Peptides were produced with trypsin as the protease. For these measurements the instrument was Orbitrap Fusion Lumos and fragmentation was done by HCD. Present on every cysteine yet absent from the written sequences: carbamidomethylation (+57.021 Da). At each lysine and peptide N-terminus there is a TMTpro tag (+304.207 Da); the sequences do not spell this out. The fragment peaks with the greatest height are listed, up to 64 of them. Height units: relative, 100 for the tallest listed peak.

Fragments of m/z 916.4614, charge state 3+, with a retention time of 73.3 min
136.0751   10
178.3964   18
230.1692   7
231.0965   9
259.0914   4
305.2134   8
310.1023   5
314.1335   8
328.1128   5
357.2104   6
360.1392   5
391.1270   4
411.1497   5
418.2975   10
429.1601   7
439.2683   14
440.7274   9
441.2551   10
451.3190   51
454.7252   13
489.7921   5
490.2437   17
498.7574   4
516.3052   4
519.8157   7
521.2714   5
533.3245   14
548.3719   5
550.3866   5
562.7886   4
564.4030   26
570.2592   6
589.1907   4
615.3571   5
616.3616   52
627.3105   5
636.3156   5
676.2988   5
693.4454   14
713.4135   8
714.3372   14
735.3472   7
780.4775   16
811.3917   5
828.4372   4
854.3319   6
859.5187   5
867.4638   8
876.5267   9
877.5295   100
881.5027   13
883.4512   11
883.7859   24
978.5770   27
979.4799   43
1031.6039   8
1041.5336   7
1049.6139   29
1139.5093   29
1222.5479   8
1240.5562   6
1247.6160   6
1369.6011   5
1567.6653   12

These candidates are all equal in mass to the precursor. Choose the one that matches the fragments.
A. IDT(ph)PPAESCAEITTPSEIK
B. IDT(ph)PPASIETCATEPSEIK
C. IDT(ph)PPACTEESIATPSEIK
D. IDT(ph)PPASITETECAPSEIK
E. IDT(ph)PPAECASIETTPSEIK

C (IDT(ph)PPACTEESIATPSEIK). Counting the matched b and y ions gives 13 for A, 11 for B, 17 for C, 11 for D and 13 for E.

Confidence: 0.99
Explained peaks:
* 451.32 = y1
* 564.40 = y2
* 693.45 = y3
* 780.48 = y4
* 877.53 = y5
* 439.27 = y5(2+)
* 978.58 = y6
* 489.79 = y6(2+)
* 1049.61 = y7
* 418.30 = b1
* 533.32 = b2
* 714.34 = b3
* 811.39 = b4
* 979.48 = b6
* 1139.51 = b7
* 1240.56 = b8
* 1369.60 = b9
* 859.52 = y5-18
* 1031.60 = y7-18
* 516.31 = y7-18(2+)
* 616.36 = b3-98
* 713.41 = b4-98
* 881.50 = b6-98
* 1041.53 = b7-98
* 1222.55 = b8-18
* 1567.67 = b11-18
* 231.10 = int(TE)
* 259.09 = int(EE)
* 314.13 = int(PSE)
* 360.14 = int(TEE)
* 391.13 = int(CTE)
* 305.21 = whole tag